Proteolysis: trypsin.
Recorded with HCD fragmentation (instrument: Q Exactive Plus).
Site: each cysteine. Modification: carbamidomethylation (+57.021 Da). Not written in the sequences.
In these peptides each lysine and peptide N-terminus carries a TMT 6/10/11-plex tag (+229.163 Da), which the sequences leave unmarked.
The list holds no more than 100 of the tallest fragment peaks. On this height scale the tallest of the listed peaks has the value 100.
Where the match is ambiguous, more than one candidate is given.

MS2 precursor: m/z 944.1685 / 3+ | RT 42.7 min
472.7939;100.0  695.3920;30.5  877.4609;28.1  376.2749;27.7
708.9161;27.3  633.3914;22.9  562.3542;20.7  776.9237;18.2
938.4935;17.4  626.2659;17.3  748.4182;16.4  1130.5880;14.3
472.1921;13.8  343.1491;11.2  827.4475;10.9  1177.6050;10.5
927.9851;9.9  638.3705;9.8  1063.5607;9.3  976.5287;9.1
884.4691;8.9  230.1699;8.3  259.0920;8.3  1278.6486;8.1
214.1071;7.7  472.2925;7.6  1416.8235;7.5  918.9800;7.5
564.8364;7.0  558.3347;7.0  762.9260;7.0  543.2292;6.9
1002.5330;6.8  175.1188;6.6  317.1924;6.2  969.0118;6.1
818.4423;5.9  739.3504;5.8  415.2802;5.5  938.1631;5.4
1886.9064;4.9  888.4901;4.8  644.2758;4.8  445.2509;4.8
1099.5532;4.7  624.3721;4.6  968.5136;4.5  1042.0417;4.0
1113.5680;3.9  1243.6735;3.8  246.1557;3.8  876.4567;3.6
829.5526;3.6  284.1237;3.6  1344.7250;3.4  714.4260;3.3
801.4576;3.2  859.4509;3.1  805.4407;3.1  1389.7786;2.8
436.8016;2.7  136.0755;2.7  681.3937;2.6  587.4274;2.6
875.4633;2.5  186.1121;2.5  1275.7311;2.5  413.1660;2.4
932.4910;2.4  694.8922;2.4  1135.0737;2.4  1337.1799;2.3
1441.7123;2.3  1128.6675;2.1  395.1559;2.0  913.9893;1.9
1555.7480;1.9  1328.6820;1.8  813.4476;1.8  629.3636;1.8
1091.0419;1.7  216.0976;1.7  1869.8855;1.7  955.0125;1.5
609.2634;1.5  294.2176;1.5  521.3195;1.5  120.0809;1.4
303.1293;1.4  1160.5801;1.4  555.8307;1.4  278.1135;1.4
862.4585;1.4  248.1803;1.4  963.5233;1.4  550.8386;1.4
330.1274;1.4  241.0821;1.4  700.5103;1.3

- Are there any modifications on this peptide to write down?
  None to report.

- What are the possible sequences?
  KLEDPSFNYTNSVEDAWK 0.99

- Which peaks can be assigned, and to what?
  120.08 [imm F], 136.08 [imm Y], 216.10 [internal TN], 230.17 [cleaved tag], 278.11 [internal NY], 294.22 [b1(2+)], 303.13 [internal TNS], 376.27 [y1], 415.28 [b3(2+)], 472.79 [b4(2+)], 521.32 [b5(2+)], 555.83 [b6-H2O(2+)], 562.35 [y2], 564.84 [b6(2+)], 587.43 [b1], 609.26 [internal PSFNY], 629.36 [b7-H2O(2+)], 633.39 [y3], 638.37 [b7(2+)], 695.39 [b8(2+)], 700.51 [b2], 748.42 [y4], 776.92 [b9(2+)], 818.44 [b10-H2O(2+)], 827.45 [b10(2+)], 829.55 [b3], 859.45 [y5-H2O], 875.46 [b11-H2O(2+)], 877.46 [y5], 884.47 [b11(2+)], 918.98 [b12-H2O(2+)], 927.99 [b12(2+)], 938.16 [p-H2O(3+)], 938.49 [p-NH3(3+)], 968.51 [b13-H2O(2+)], 969.01 [b13-NH3(2+)], 976.53 [y6], 1042.04 [b14(2+)], 1063.56 [y7], 1091.04 [b15-NH3(2+)], 1099.55 [b15(2+)], 1128.67 [b6], 1135.07 [b16(2+)], 1160.58 [y8-NH3], 1177.61 [y8], 1275.73 [b7], 1278.65 [y9], 1389.78 [b8], 1441.71 [y10], 1555.75 [y11], 1869.89 [y14-NH3], 1886.91 [y14]